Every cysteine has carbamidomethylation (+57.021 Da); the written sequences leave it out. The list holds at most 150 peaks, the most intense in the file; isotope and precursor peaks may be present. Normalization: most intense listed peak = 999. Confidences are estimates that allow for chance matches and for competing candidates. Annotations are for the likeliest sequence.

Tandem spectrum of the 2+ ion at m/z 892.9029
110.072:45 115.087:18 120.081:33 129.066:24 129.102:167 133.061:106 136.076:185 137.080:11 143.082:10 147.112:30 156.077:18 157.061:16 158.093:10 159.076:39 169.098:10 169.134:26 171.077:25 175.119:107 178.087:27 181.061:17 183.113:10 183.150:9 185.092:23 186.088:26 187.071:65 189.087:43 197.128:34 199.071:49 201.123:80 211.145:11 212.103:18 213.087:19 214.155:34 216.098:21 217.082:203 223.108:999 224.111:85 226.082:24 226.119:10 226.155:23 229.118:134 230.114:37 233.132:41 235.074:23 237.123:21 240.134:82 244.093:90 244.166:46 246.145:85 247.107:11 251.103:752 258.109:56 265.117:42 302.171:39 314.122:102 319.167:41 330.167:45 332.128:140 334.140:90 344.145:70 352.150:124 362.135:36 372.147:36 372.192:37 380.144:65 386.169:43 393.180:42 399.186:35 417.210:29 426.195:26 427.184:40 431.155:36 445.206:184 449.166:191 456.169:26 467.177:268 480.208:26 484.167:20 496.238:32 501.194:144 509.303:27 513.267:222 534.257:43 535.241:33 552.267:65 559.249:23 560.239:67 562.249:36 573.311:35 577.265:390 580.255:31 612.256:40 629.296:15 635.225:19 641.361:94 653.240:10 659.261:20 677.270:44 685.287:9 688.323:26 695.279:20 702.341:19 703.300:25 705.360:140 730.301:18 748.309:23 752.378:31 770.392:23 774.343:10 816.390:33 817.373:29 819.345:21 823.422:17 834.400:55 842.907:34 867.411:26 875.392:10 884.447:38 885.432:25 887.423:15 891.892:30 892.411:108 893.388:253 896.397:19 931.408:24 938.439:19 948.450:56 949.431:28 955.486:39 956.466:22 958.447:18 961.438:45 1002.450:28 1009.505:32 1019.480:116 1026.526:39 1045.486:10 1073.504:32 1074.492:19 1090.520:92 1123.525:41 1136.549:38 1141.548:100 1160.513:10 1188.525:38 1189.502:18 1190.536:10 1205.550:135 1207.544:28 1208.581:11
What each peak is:
m/z 133.061: y1
m/z 246.145: y2
m/z 393.180: y3
m/z 480.208: y4
m/z 577.265: y5
m/z 705.360: y6
m/z 834.400: y7
m/z 948.450: y8
m/z 1019.480: y9
m/z 1090.520: y10
m/z 1205.550: y11
m/z 251.103: b2
m/z 352.150: b3
m/z 467.177: b4
m/z 580.255: b5
m/z 229.118: y2-NH3
m/z 513.267: y5-CH4SO
m/z 559.249: y5-H2O
m/z 560.239: y5-NH3
m/z 641.361: y6-CH4SO
m/z 816.390: y7-H2O
m/z 817.373: y7-NH3
m/z 884.447: y8-CH4SO
m/z 955.486: y9-CH4SO
m/z 1002.450: y9-NH3
m/z 1026.526: y10-CH4SO
m/z 1141.548: y11-CH4SO
m/z 1188.525: y11-NH3
m/z 334.140: b3-H2O
m/z 449.166: b4-H2O
m/z 562.249: b5-H2O
m/z 748.309: b7-H2O
m/z 819.345: b8-H2O
m/z 1190.536: b11-H2O
m/z 223.108: a2
m/z 552.267: a5
m/z 115.087: internal AA-CO
m/z 143.082: internal AA
m/z 158.093: internal AN-CO
m/z 159.076: internal DA-CO
m/z 185.092: internal PS
m/z 186.088: internal AN
m/z 187.071: internal DA
m/z 189.087: internal TD-CO
m/z 199.071: internal TD-H2O
m/z 216.098: internal NE-CO
m/z 217.082: internal TD
m/z 226.082: internal NE-H2O
m/z 226.155: internal KP
m/z 235.074: internal SM[Oxidation]
m/z 237.123: internal YT-CO
m/z 244.093: internal NE
m/z 247.107: internal YT-H2O
m/z 258.109: internal DAA
m/z 265.117: internal YT
m/z 330.167: internal TDI
m/z 332.128: internal PSM[Oxidation]
m/z 344.145: internal DID
m/z 362.135: internal YTD-H2O
m/z 380.144: internal YTD
m/z 386.169: internal AANE
m/z 136.076: imm(Y)
m/z 137.080: imm(Y)+i
m/z 224.111: a2+i
Possible sequences: {"SYTDIDAANEKPSM[Oxidation]LN": "near certain"}
PTMs: oxidation on M14
Elemental formula: C74H117N19O30S
Monoisotopic mass: 1783.7934 Da
Share of listed intensity explained: 66%
Cleavages seen: 14 of 15
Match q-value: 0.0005
Precursor neutral mass: 1783.791 Da
Termini: one end was not made by the enzyme

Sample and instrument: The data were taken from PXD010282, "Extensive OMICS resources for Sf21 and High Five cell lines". Species in the dataset: Spodoptera frugiperda and Trichoplusia ni. Conditions of this sample: strain: Sf21; material: cells; extract: tryptic peptides, high pH reversed-phase prefractionated; method: MaxQuant Andromeda peak list, HCD FTMS. Enzymatic digestion was performed using trypsin. Note that fragments of known charge are reported as if singly charged.